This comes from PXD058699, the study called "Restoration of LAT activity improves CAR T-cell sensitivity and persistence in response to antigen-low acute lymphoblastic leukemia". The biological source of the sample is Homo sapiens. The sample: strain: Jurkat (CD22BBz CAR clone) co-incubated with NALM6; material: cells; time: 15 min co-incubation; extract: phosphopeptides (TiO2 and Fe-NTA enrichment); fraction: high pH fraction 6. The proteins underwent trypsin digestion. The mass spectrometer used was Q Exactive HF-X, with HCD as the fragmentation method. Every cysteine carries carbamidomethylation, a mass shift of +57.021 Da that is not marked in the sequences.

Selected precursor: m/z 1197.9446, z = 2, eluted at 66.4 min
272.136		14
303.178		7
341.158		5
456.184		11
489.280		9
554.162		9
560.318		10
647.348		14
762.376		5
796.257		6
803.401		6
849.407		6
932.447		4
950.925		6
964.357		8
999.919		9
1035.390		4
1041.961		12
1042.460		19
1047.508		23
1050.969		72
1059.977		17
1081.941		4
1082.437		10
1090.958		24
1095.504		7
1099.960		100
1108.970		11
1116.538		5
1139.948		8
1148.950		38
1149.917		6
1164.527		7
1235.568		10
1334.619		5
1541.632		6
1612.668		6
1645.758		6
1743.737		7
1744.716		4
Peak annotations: y_6 (560.318) | y_8 (803.401) | y_9 (932.447) | y_10 (1095.504) | b_2 (272.136) | b_4 (554.162) | b_7 (796.257) | y_11-98 (1164.527) | y_12-98 (1235.568) | y_13-98 (1334.619) | y_17-98 (1743.737) | b_3-98 (341.158) | b_4-98 (456.184) | b_9-98 (964.357) | b_10-98 (1035.390) | precursor-98^2 (1148.950)
Proposed peptide: RDS[Phospho]DGANS[Phospho]VAS[Phospho]YENEGASGIR (highly likely, 90%)
Mods: phosphorylation on S3, phosphorylation on S8 and phosphorylation on S11 | Precursor mass error: +7.6 ppm | Share of listed intensity explained: 28% | Backbone bonds with an ion: 7 of 20 | Taxon: Homo sapiens | Observed mass: 2393.875 Da | Stretches of unproven order: R1-D2, S3-D4, G5-N7, S8-S11, N14-E15, G16-R21